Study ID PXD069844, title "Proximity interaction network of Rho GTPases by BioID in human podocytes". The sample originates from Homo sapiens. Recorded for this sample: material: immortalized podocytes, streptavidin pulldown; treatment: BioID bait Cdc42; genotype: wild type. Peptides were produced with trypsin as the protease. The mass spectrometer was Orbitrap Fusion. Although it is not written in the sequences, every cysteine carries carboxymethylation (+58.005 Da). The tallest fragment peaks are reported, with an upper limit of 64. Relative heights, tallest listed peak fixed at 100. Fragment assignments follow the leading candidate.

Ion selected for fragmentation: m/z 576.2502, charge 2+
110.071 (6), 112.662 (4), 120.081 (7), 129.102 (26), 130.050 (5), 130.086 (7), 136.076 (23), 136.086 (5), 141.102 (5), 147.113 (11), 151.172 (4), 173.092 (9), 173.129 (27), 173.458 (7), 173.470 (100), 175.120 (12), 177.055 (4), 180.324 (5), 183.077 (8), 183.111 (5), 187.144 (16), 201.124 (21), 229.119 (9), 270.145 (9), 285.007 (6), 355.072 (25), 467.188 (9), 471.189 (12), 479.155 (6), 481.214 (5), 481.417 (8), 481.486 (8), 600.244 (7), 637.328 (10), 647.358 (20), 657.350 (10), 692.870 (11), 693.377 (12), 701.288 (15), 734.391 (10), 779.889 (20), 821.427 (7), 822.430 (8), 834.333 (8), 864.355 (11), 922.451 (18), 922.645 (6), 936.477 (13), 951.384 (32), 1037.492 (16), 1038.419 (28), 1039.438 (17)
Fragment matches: 129.10 [y1-H2O], 130.09 [y1-NH3], 136.08 [immonium Y], 147.11 [y1], 173.13 [a2], 183.11 [b2-H2O], 201.12 [b2], 270.15 [b3-H2O], 467.19 [y7-H2O^2], 471.19 [y3], 600.24 [y4], 701.29 [y5], 864.36 [y6], 951.38 [y7], 1038.42 [y8]
Candidate: LSSYTECYK 0.99
Modifications: only the fixed ones
Mass error: +0.5 ppm
Explained intensity: 35%
Bonds covered: 7 of 8
Source protein: MAP7 domain-containing protein 3 (MAP7D3, Q8IWC1)
Position in protein: 488-496
Species: Homo sapiens
Neutral mass: 1150.486 Da
Order taken from the database: C7-Y8